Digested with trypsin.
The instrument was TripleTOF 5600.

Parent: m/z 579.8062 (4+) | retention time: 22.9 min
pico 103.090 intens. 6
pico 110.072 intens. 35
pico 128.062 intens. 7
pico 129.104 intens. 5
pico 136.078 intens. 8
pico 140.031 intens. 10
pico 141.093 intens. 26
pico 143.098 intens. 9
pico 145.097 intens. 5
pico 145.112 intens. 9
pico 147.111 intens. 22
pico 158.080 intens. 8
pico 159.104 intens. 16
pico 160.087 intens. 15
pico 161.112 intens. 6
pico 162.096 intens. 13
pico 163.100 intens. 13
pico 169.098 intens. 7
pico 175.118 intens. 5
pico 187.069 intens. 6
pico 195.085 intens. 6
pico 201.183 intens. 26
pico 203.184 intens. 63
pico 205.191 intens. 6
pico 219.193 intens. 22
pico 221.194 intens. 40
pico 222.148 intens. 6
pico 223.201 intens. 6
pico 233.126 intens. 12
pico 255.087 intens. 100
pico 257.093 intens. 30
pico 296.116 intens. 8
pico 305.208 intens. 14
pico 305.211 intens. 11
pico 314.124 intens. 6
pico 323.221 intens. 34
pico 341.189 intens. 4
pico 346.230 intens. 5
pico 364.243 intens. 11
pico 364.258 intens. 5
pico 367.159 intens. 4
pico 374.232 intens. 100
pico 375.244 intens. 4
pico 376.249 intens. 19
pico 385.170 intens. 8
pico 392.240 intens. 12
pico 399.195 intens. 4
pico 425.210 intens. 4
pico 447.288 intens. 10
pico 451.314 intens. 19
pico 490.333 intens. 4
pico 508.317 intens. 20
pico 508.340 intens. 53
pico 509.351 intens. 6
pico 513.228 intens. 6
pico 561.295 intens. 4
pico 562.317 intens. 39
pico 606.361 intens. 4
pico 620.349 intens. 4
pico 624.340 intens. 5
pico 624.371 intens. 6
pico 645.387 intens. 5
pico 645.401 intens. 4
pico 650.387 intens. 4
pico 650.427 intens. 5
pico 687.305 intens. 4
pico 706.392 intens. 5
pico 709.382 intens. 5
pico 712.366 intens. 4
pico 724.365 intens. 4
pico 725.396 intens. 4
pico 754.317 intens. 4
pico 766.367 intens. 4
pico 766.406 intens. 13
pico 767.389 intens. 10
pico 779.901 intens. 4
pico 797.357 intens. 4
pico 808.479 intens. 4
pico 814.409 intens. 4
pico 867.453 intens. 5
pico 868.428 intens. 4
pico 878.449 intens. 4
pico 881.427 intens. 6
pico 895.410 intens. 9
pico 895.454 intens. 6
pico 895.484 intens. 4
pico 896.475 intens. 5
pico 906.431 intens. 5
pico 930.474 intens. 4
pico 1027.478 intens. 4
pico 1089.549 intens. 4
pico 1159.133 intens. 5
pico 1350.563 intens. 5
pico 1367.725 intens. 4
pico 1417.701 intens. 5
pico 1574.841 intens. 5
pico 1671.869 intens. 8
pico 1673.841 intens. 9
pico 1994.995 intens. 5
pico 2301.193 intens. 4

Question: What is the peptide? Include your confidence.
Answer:
1. (+304.21)-AADFGEPASEQTGTAAGK(+304.21), 0.90

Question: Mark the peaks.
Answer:
- 451.314: y1
- 508.340: y2
- 808.479: y6
- 376.249: b1
- 447.288: b2
- 562.317: b3
- 709.382: b4
- 766.406: b5
- 895.454: b6
- 490.333: y2-H2O
- 767.389: y13-NH3 2+
- 867.453: a6
- 305.211: intact tag

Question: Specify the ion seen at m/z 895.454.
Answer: The peak at m/z 895.454 comes from b6, that is, the first 6 residues (AADFGE), charge 1+.